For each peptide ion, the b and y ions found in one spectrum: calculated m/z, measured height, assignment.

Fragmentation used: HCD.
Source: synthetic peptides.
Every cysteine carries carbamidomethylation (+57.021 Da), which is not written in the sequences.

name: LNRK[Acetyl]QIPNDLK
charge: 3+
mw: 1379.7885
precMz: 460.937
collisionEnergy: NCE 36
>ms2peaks
147.113,37% = y1
228.134,6% = b2
260.197,55% = y2
277.674,12% = b4^2
293.663,5% = y5^2
341.703,11% = b5^2
375.224,19% = y3
384.235,25% = b3
398.245,1% = b6^2
489.267,18% = y4
554.341,21% = b4
577.338,1% = y9^2
586.320,100% = y5
634.359,7% = y10^2
682.399,82% = b5
699.404,6% = y6
795.484,9% = b6
1121.606,4% = b9
$$$$

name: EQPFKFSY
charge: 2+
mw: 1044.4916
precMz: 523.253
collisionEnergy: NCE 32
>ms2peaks
182.081,46% = y1
258.108,29% = b2
269.113,14% = y2
394.703,79% = y6^2
416.182,3% = y3
544.277,45% = y4
691.345,24% = y5
788.398,100% = y6
864.425,2% = b7
$$$$

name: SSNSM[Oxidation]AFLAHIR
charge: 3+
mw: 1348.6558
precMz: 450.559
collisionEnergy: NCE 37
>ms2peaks
175.071,23% = b2
175.119,40% = y1
213.135,12% = y3^2
248.653,6% = y4^2
288.203,26% = y2
289.114,2% = b3
305.195,7% = y5^2
378.729,9% = y6^2
414.248,6% = y7^2
425.262,45% = y3
496.299,100% = y4
609.383,94% = y5
756.452,70% = y6
827.489,65% = y7
$$$$

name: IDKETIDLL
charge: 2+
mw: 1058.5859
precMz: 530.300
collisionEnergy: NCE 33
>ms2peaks
132.102,33% = y1
229.118,100% = b2
245.186,20% = y2
357.213,4% = b3
360.213,2% = y3
408.211,6% = b7^2
486.256,11% = b4
587.304,18% = b5
700.388,9% = b6
815.415,37% = b7
831.482,5% = y7
928.499,7% = b8
946.509,8% = y8
$$$$